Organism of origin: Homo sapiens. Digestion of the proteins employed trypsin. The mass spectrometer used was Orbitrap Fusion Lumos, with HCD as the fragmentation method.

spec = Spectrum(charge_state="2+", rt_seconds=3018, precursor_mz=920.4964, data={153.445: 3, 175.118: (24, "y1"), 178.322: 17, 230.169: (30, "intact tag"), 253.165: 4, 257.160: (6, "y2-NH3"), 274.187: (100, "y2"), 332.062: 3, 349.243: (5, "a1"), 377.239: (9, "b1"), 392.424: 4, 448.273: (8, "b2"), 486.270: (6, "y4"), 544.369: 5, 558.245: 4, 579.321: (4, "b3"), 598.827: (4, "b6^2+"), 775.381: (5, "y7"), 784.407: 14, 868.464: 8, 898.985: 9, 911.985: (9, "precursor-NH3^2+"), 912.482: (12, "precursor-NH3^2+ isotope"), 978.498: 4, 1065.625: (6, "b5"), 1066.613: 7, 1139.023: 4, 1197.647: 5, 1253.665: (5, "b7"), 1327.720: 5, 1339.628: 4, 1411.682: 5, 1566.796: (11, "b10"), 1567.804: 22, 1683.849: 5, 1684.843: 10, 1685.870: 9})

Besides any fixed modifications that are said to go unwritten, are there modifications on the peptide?
Yes. Modification entry: a TMT 6/10/11-plex tag on the N-terminus and a TMT 6/10/11-plex tag on K4.

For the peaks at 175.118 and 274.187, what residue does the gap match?
The spacing of 99.069 matches valine (V), whose residue mass is 99.068.

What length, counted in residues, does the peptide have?
12 amino acid residues.

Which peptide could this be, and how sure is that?
(tmt)-FAMK(tmt)EMGTPDVR (almost certain)